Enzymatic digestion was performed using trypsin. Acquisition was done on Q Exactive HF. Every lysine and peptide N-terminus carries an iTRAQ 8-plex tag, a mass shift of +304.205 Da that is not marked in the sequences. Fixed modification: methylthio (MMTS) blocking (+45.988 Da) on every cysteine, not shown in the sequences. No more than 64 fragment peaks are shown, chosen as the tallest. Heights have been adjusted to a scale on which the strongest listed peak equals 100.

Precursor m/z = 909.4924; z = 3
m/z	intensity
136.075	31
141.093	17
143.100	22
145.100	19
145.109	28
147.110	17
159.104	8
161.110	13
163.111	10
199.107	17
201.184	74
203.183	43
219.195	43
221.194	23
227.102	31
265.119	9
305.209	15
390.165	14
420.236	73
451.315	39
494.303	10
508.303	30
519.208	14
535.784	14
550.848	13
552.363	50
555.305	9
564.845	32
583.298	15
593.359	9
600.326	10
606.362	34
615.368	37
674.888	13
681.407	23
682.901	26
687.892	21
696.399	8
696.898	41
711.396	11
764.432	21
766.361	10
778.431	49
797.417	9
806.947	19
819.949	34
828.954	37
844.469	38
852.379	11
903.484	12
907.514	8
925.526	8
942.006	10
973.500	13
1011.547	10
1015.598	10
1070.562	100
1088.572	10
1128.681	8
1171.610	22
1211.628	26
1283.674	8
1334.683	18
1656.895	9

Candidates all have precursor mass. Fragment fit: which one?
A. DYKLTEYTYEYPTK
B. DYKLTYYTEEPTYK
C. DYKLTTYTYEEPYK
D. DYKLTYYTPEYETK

Candidate D: DYKLTYYTPEYETK. The b and y ion matches total 9 for A, 16 for B, 8 for C and 21 for D.

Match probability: 99%
Fragment ions: 451.32 -> y1, 552.36 -> y2, 681.41 -> y3, 844.47 -> y4, 973.50 -> y5, 1070.56 -> y6, 535.78 -> y6^2+, 1171.61 -> y7, 1334.68 -> y8, 420.24 -> b1, 583.30 -> b2, 1015.60 -> b3, 508.30 -> b3^2+, 1128.68 -> b4, 564.85 -> b4^2+, 615.37 -> b5^2+, 696.90 -> b6^2+, 778.43 -> b7^2+, 1656.90 -> b8, 828.95 -> b8^2+, 942.01 -> b10^2+, 606.36 -> b5-H2O^2+, 687.89 -> b6-H2O^2+, 819.95 -> b8-H2O^2+, 555.31 -> a2, 903.48 -> parent-H2O^3+, 199.11 -> TP internal, 227.10 -> PE internal, 265.12 -> TY internal, 390.17 -> PEY internal, 519.21 -> PEYE internal, 136.08 -> imm(Y), 305.21 -> cleaved tag